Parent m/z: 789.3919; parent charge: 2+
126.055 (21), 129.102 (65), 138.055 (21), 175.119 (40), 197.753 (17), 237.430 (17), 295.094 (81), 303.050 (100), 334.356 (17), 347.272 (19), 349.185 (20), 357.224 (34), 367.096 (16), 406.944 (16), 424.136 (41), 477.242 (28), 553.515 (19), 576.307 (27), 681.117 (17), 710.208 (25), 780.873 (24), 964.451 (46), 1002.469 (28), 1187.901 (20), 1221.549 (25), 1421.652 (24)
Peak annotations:
y1 175.119
y3 349.185
y4 477.242
y5 576.307
y8 964.451
y10 1221.549
b3 357.224
b8 1002.469
p-NH3^2 780.873
Best match: LSRQEMQEVQSSR
ID confidence: very strong, 99%
Mods: none; Formula: C62H108N22O24S; Intensity explained: 34%; Backbone bonds with an ion: 6 of 12; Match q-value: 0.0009; Source protein: Heterogeneous nuclear ribonucleoproteins A2/B1 (HNRNPA2B1, P22626); Residues: 188-200; Species: Homo sapiens; Specificity: one end was not made by the enzyme

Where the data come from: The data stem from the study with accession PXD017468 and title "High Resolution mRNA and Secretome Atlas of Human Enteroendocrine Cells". Sampled organism(s): Homo sapiens. Sample conditions: material: organoid conditioned medium; treatment: forskolin; dose: 10 µM; time: 24 h secretion after 5 days differentiation; extract: 10 kDa filtrate, endogenous peptides. The protease here was trypsin. MS/MS on Q Exactive HF, fragmentation by HCD.